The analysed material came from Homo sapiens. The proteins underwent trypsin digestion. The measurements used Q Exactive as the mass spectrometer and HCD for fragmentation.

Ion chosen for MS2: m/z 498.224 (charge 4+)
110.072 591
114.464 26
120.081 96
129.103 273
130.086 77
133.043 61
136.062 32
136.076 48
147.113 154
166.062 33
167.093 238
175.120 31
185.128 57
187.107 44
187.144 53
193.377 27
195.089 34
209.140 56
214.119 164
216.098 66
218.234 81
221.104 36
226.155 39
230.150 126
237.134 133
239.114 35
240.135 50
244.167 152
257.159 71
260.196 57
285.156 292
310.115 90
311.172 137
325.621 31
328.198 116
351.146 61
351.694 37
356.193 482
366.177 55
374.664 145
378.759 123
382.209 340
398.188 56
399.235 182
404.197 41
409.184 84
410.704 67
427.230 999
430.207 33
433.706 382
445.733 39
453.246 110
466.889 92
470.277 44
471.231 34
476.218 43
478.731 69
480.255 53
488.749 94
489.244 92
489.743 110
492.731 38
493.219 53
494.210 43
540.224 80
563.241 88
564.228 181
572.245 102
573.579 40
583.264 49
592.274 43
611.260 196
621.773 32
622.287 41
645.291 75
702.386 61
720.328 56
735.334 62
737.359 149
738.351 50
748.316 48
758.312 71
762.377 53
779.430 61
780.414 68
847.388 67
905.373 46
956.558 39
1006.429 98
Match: H(cam)DVMAHVHTFGHC(cam)C(cam)PK, 45%; else (cam)-HDVMAHVHTFGHC(cam)C(cam)PK, 35%; else HD(cam)VMAHVHTFGHC(cam)C(cam)PK, 10%
Source protein: Adenylosuccinate lyase (ADSL, P30566)
Residues: 86-101
Protein's organism: Homo sapiens
Neutral mass: 1988.867 Da
Annotated peaks (top candidate): imm H = 110.072 | imm F = 120.081 | y1-H2O = 129.103 | y1-NH3 = 130.086 | imm C(cam) = 133.043 | y1 = 147.113 | a1 = 167.093 | y2-H2O = 226.155 | y2 = 244.167 | b2 = 310.115 | y5++ = 351.146 | b6++ = 374.664 | y3 = 404.197 | b3 = 409.184 | b12+++ = 476.218 | b8++ = 492.731 | b4 = 540.224 | y9-H2O++ = 563.241 | y4 = 564.228 | y9++ = 572.245 | a5 = 583.264 | b5 = 611.260 | y10++ = 621.773 | b11++ = 645.291 | a6 = 720.328 | b6 = 748.316 | y6 = 758.312 | b7 = 847.388 | y7 = 905.373 | y8 = 1006.429